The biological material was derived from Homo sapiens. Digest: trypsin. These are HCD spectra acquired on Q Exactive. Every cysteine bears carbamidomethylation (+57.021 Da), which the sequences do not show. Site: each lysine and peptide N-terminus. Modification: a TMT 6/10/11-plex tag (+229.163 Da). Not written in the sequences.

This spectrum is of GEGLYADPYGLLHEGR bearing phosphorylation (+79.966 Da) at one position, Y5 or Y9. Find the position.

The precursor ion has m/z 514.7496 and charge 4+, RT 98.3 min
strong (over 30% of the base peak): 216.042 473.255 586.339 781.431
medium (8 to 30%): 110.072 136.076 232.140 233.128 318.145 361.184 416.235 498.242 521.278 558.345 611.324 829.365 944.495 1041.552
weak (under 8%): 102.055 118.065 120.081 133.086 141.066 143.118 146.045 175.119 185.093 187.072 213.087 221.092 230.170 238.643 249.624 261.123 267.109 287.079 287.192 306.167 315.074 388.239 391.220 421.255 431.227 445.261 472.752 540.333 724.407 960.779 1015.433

The site is Y5: GEGLY[+79.9663]ADPYGLLHEGR. When tested against y9²⁺ at 521.278, y8 at 944.495 and y9 at 1041.552, the placement at Y5 holds and the placement at Y9 does not.

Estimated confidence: near certain
Assigned peaks: Imm-E = 102.06, Imm-H = 110.07, Imm-Y = 136.08, y1 = 175.12, int. DP-CO = 185.09, int. EG = 187.07, int. DP = 213.09, Imm-Y(ph) = 216.04, int. YG = 221.09, intact tag = 230.17, y2 = 232.14, int. PY-CO = 233.13, y4²⁺ = 249.62, int. PY = 261.12, int. HE = 267.11, int. Y[+79.9663]A-CO = 287.08, b1 = 287.19, y5²⁺ = 306.17, int. Y[+79.9663]A = 315.07, int. PYG = 318.15, y3 = 361.18, a2 = 388.24, y7²⁺ = 391.22, b2 = 416.24, int. GLLH = 421.26, int. PYGL = 431.23, a3 = 445.26, y8²⁺ = 472.75, b3 = 473.26, y4 = 498.24, y9²⁺ = 521.28, a4 = 558.35, b4 = 586.34, y5 = 611.32, y6 = 724.41, y7 = 781.43, b5 = 829.37, y8 = 944.50, b7 = 1015.43, y9 = 1041.55